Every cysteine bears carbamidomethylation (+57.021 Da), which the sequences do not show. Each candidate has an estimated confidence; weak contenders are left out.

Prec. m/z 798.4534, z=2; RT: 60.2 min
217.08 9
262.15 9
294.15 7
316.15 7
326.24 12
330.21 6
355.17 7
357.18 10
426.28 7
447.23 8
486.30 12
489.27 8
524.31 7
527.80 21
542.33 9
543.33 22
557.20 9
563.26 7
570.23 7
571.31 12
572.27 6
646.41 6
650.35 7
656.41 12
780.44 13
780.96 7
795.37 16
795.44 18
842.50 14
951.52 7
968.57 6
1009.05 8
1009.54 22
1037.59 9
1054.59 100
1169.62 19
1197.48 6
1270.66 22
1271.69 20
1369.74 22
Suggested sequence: ILVTDPDSVLGPLTR
Match confidence: confident, 99%
Modified residues: none
Molecular formula: C71H122N18O23
Calculated mass: 1594.8930 Da
Precursor error: -0.5 ppm
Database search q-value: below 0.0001
Residues whose order the peaks leave open: P6-D7, S8-V9, P12-R15
Peak identities:
  486.30 y4
  543.33 y5
  656.41 y6
  842.50 y8
  1054.59 y10
  527.80 y10(2+)
  1169.62 y11
  1270.66 y12
  1369.74 y13
  326.24 b3
  542.33 b5
  524.31 b5-H2O
  316.15 internal VTD

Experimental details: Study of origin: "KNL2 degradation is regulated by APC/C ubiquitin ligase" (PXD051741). The origin of the sample is Arabidopsis thaliana. Conditions of this sample: extract: IgG bead affinity purification, in-gel tryptic digest. Peptides were produced with trypsin as the protease. Acquisition instrument: maXis.